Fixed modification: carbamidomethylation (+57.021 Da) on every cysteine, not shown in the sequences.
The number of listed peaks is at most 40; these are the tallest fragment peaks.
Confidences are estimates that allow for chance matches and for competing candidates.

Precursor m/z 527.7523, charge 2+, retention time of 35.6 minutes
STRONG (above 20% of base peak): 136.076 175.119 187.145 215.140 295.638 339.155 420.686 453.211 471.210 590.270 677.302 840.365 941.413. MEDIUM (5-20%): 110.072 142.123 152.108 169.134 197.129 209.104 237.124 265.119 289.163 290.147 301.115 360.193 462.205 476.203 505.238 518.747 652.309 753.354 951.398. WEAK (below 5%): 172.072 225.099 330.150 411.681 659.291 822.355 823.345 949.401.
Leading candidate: LTYSHYDR
Assignment confidence: near certain
Elemental formula: C47H67N13O15 | Matched intensity: 85% | Bonds covered: 7 of 7 | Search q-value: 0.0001 | Order not fixed by the main ion series: none
Marked peaks: H immonium 110.072, Y immonium 136.076, y(1)+ 175.119, a(2)+ 187.145, b(2)-H2O+ 197.129, b(2)+ 215.140, int SH 225.099, int TY-CO 237.124, int TY 265.119, y(2)+ 290.147, y(4)++ 295.638, y(5)-H2O++ 330.150, y(5)++ 339.155, b(3)-H2O+ 360.193, y(6)-H2O++ 411.681, y(6)++ 420.686, y(3)+ 453.211, y(7)-H2O++ 462.205, y(7)++ 471.210, prec-H2O++ 518.747, y(4)+ 590.270, y(5)-H2O+ 659.291, y(5)+ 677.302, y(6)-H2O+ 822.355, y(6)-NH3+ 823.345, y(6)+ 840.365, y(7)+ 941.413
Probably mixed in: NGETFTDNR/2 at m/z 527.23, with b(2)+ 172.072, y(2)+ 289.163, b(3)+ 301.115, y(4)+ 505.238, y(5)+ 652.309, y(6)+ 753.354

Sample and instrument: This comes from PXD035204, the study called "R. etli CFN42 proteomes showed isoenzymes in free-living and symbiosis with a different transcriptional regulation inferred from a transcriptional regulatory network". Sample origin: Rhizobium etli CFN 42. Experimental condition: strain: CFN42; material: free-living cells; setting: free-living culture; time: 6 h growth; medium: minimal medium with ammonium chloride and succinate. Proteins were subjected to digestion with trypsin. Fragmentation: HCD; instrument: LTQ.